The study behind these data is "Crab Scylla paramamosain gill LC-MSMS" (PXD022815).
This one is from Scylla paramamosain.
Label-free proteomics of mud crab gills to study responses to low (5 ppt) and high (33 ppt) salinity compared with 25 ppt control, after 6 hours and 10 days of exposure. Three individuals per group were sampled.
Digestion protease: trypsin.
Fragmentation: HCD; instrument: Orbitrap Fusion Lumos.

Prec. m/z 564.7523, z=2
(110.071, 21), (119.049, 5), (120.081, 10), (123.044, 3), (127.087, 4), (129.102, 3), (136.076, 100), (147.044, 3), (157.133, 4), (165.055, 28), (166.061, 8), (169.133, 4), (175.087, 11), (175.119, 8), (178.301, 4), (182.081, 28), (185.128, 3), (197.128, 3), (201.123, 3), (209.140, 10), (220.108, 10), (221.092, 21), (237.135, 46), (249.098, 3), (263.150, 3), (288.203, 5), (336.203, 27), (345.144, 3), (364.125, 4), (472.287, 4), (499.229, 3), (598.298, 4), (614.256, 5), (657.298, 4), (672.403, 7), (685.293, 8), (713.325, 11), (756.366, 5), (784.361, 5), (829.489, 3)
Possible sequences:
1) VHVFDDAYY (confidence 0.99)
Modifications: none
Precursor mass error: -2.1 ppm
Matched intensity: 61%
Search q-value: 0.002
From protein: Eukaryotic translation initiation factor 3 subunit I (O3P69_009502, A0AAW0SVH6)
Species: Scylla paramamosain
Measured neutral mass: 1127.490 Da
Termini: one end was not made by the enzyme
Order not shown by the fragments: V1-H2, F4-D5
Identified fragments:
110.07,immonium H
120.08,immonium F
136.08,immonium Y
182.08,y1
209.14,a2
237.14,b2
336.20,b3
345.14,y2
499.23,internal HVFD
598.30,b5
713.33,b6
756.37,a7
784.36,b7